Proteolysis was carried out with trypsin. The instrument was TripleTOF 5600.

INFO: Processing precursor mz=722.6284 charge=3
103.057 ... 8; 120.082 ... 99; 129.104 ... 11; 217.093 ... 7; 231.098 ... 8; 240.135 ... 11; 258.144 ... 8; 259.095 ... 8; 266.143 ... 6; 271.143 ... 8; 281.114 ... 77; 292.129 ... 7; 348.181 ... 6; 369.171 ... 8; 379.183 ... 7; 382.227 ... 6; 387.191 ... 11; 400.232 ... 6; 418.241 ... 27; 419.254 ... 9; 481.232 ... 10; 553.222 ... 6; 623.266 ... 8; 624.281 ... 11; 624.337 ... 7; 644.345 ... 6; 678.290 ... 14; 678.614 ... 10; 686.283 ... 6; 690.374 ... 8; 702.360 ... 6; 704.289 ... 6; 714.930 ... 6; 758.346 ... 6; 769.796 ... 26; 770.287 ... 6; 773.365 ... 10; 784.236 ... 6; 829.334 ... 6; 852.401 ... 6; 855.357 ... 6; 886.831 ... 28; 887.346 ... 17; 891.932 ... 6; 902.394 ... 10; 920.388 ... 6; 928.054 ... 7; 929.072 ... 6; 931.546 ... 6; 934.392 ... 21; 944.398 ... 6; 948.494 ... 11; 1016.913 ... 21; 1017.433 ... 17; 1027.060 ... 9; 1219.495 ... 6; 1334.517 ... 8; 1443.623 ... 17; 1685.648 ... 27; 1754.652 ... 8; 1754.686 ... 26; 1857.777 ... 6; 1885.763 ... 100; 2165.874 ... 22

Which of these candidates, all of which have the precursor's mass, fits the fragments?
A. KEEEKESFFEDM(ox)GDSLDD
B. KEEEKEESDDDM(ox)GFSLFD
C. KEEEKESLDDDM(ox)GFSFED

The answer is B. For the b and y ions, the match counts are 4 for A, 13 for B and 4 for C.

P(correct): 0.98
Fragment assignments:
mz,ion
1885.76,b16
120.08,imm. F
281.11,y2
886.83,b15²⁺
1685.65,b14
1754.69,b15-H2O
769.80,b13²⁺
2165.87,p
1016.91,b17²⁺
934.39,b16-H2O²⁺
387.19,b3
240.14,b2-H2O
902.39,b7
773.37,b6
481.23,y4
369.17,b3-H2O
231.10,int EE-CO
1334.52,b11
259.10,int EE
258.14,b2
292.13,int GFS
1857.78,a16
1219.50,b10